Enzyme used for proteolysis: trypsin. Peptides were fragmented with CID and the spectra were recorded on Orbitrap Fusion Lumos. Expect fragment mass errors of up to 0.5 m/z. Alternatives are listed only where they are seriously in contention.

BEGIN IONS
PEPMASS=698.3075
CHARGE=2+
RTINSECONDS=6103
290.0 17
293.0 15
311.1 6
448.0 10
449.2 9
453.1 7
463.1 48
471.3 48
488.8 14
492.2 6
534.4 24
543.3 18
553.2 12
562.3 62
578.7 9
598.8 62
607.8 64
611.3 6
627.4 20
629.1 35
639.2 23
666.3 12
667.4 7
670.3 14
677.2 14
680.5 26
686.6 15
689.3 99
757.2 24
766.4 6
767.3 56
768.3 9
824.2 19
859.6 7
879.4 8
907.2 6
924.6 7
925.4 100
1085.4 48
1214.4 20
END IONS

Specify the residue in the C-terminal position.
Tyrosine, written Y.

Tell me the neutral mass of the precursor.
First m/z − 1.00728, then × 2: 1394.600 Da.

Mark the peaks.
y2 at 311.1; y3 at 471.3; y5 at 629.1; y6 at 757.2; b2 at 492.2; b3 at 639.2; b4 at 767.3; b5 at 824.2; b6 at 925.4; b7 at 1085.4; b8 at 1214.4; y2-H2O at 293.0; y3-H2O at 453.1; b6-H2O at 907.2; a3 at 611.3; precursor-H2O++ at 689.3; b4 M+1 at 768.3

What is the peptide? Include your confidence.
(tmt)-FDFQGTC(cam)EY [very strong, 99%]

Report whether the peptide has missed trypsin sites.
Missed sites: 0.

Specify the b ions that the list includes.
b2, b3, b4, b5, b6, b7 and b8.